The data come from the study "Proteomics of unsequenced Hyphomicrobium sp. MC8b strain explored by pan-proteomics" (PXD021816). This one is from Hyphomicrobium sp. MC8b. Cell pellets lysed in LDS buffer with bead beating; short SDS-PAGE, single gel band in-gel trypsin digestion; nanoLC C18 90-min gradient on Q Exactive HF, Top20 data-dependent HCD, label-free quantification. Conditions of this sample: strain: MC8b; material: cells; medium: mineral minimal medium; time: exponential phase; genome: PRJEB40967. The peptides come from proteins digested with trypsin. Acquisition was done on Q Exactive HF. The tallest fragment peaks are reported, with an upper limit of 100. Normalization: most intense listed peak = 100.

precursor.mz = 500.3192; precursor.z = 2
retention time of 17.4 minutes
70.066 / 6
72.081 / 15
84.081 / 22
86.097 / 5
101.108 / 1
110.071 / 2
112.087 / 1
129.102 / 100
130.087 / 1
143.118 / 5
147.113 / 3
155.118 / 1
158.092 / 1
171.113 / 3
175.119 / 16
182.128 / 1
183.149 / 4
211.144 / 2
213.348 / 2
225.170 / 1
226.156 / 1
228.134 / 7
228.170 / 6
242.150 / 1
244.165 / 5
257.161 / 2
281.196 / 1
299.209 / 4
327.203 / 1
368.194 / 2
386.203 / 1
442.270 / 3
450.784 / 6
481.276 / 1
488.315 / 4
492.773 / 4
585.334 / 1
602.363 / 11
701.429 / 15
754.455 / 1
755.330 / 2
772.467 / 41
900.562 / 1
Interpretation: VKAVNTIVR
ID confidence: 99%
Lower-ranked matches: -
Calculated mass: 998.6237 Da; Precursor mass error: +0.2 ppm; Intensity explained: 54%; Bonds covered: 6 of 8; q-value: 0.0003; From protein: Large ribosomal subunit protein uL23 (rplW, N0B7F8)
Identified fragments:
m/z 772.467: y7
m/z 84.081: imm. K-NH3
m/z 175.119: y1
m/z 701.429: y6
m/z 72.081: imm. V
m/z 602.363: y5
m/z 450.784: y8^2
m/z 228.170: b2
m/z 86.097: imm. L/I
m/z 143.118: internal AV-CO
m/z 299.209: b3
m/z 488.315: y4
m/z 442.270: y8-NH3^2
m/z 171.113: internal AV
m/z 257.161: y2-NH3
m/z 211.144: b2-NH3
m/z 386.203: internal AVNT
m/z 585.334: y5-NH3
m/z 158.092: y1-NH3
m/z 754.455: y7-H2O
m/z 101.108: imm. K
m/z 112.087: imm. R-NH3
m/z 281.196: b3-H2O
m/z 900.562: y8